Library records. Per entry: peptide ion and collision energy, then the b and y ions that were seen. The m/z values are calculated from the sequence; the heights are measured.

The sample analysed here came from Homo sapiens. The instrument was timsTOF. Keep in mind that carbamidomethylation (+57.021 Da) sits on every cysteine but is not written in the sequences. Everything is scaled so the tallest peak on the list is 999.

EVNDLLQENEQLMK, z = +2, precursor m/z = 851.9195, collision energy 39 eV
229.118 229 b_2
278.153 801 y_2
343.161 510 b_3
391.237 427 y_3
458.188 999 b_4
519.296 219 y_4
571.272 916 b_5
648.339 401 y_5
684.356 401 b_6
762.381 505 y_6
812.415 468 b_7
891.424 401 y_7
941.457 260 b_8
1019.483 291 y_8
1132.567 291 y_9
1184.543 307 b_10
1245.651 182 y_10
1425.686 270 b_12

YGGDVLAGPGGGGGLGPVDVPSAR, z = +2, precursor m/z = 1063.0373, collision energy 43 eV
430.241 999 y_4
492.209 841 b_5
529.309 631 y_5
605.293 355 b_6
644.336 440 y_6
676.330 618 b_7
733.352 631 b_8
840.457 375 y_8
897.479 388 y_9
944.447 473 b_11
1067.584 210 y_11
1115.512 145 b_14
1124.606 421 y_12
1181.627 289 y_13
1392.723 237 y_16
1449.745 644 y_17
1520.782 355 y_18
1633.866 250 y_19
1695.834 532 b_20

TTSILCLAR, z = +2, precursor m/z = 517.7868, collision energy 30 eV
290.135 112 b_3
359.240 195 y_3
403.219 144 b_4
519.271 234 y_4
632.355 518 y_5
745.439 215 y_6
832.471 999 y_7
933.519 197 y_8

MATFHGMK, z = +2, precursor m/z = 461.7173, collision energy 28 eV
304.133 985 b_3
335.175 331 y_3
472.234 619 y_4
588.260 485 b_5
619.302 436 y_5
645.281 338 b_6
720.350 999 y_6
791.387 760 y_7

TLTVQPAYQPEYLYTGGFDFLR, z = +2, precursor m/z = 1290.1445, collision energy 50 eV
288.203 586 y_2
415.255 402 b_4
435.271 247 y_3
543.314 712 b_5
550.298 442 y_4
640.366 431 b_6
711.404 425 b_7
754.388 166 y_6
811.410 419 y_7
874.467 999 b_8
912.457 362 y_8
1002.525 402 b_9
1075.521 528 y_9
1188.605 316 y_10
1391.684 190 b_12
1504.768 224 b_13
1577.763 264 y_13

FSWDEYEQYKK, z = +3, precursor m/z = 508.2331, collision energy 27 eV
551.756 479 y_8++
644.796 999 y_9++
688.312 502 y_10++
695.372 269 y_5
858.436 251 y_6
987.478 245 y_7
1102.505 403 y_8

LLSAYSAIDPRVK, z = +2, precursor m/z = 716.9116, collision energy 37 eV
314.207 403 b_3
499.335 608 y_4
706.377 280 b_7
727.446 298 y_6
934.488 508 b_9
1119.616 999 y_10
1286.710 374 b_12

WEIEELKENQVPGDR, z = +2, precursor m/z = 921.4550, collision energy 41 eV
316.129 679 b_2
429.213 999 b_3
444.220 650 y_4
543.289 613 y_5
558.256 877 b_4
671.347 292 y_6
687.298 744 b_5
785.390 952 y_7
800.383 839 b_6
914.433 509 y_8
928.477 339 b_7
1042.528 471 y_9
1057.520 547 b_8
1299.622 490 b_10

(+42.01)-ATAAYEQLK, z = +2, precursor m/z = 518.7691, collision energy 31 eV
260.197 207 y_2
286.140 179 b_3
388.255 43 y_3
517.298 304 y_4
649.283 81 b_6
680.361 235 y_5
751.398 999 y_6
822.436 205 y_7
923.483 120 y_8

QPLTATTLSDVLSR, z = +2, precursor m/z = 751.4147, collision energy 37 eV
262.151 938 y_2
339.203 795 b_3
375.235 353 y_3
440.250 421 b_4
474.303 999 y_4
511.287 598 b_5
589.330 211 y_5
676.362 646 y_6
713.383 517 b_7
789.446 734 y_7
890.494 455 y_8
991.542 734 y_9
1028.526 326 b_10
1062.579 625 y_10
1163.627 584 y_11
1276.711 313 y_12